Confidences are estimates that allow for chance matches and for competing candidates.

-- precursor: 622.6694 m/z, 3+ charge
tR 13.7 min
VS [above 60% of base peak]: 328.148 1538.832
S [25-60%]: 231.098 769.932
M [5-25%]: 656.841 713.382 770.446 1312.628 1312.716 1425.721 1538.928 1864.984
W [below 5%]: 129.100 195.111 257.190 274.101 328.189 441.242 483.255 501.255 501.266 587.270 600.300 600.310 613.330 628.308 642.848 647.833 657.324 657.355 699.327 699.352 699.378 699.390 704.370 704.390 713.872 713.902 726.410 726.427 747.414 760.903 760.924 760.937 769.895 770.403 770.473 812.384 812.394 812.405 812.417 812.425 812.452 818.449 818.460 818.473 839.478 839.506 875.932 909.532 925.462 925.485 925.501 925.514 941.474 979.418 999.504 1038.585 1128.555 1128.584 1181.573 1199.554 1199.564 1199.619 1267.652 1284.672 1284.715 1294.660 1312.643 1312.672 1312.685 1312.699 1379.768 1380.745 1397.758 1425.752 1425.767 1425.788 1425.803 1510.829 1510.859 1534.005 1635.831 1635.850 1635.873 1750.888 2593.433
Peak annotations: [(231.10, "y2"), (328.15, "y3"), (441.24, "y4"), (257.19, "b2"), (129.10, "b2++"), (501.27, "b4"), (726.41, "b6"), (999.50, "b9"), (1128.56, "b10"), (1199.56, "b11"), (600.30, "b11++"), (1312.67, "b12"), (656.84, "b12++"), (1425.75, "b13"), (713.38, "b13++"), (1538.83, "b14"), (769.93, "b14++"), (1635.87, "b15"), (818.45, "b15++"), (483.26, "b4-H2O"), (1181.57, "b11-H2O"), (1294.66, "b12-H2O"), (647.83, "b12-H2O++"), (704.37, "b13-H2O++"), (760.92, "b14-H2O++"), (1284.67, "a12"), (1397.76, "a13"), (1510.83, "a14"), (195.11, "int PP"), (274.10, "int SGE"), (713.87, "b13++ 13C"), (770.45, "b14++ 13C")]
Plausible peptides: {"KKDEPKSGEEALIIPPD": 0.99}
PTMs: none; Calculated mass: 1864.9782 Da; Precursor error: +4.4 ppm; Bond coverage: 10 of 16; Protein: Integral membrane protein 2B (ITM2B, Q9Y287); Position in protein: 16-32; Protein's organism: Homo sapiens; Neutral mass: 1864.986 Da; Residues whose order the peaks leave open: D3-E4, P5-K6, S7-E9, P16-D17

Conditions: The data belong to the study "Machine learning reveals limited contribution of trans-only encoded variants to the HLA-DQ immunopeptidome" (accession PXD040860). The sample was taken from Homo sapiens. Conditions of this sample: run type: fraction series; strain: IHW09093; material: HLA-homozygous B lymphoblastoid cells; medium: RPMI with 15% fetal bovine serum and sodium pyruvate; extract: HLA-DQ-bound peptides (SPVL3 antibody affinity eluate); fraction: RP-HPLC fraction 19. Protease digestion: not performed. The mass spectrometer was TripleTOF 5600.